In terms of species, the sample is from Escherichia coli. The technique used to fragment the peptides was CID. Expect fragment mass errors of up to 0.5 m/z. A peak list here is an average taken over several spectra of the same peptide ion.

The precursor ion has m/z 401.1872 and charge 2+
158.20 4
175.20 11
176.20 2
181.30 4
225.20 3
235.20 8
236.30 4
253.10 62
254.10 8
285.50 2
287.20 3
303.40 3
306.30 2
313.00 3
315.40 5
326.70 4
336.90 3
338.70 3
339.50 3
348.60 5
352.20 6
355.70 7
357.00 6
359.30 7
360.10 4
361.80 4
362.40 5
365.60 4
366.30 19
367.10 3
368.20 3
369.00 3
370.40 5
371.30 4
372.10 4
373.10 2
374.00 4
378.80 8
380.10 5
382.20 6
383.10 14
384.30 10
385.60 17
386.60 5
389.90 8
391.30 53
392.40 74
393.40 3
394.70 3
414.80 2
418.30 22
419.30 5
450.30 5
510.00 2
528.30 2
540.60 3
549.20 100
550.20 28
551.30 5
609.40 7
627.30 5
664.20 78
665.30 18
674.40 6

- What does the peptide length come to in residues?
  7 residues in total.

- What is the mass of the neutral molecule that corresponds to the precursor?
  800.360 Da, from (m/z − 1.00728) × 2.

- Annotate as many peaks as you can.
  175.20: y1 +R, 418.30: y4 +GSV, 549.20: y5 +M, 664.20: y6 +D, 253.10: b2 +HD, 528.30: b5 +MGS, 627.30: b6 +V, 235.20: b2-H2O, 366.30: b3-H2O, 225.20: a2, 392.40: precursor-H2O++, 367.10: b3-H2O 13C, 419.30: y4 13C, 550.20: y5 13C, 665.30: y6 13C

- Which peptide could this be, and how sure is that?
  HDMGSVR
Estimated probability: 98%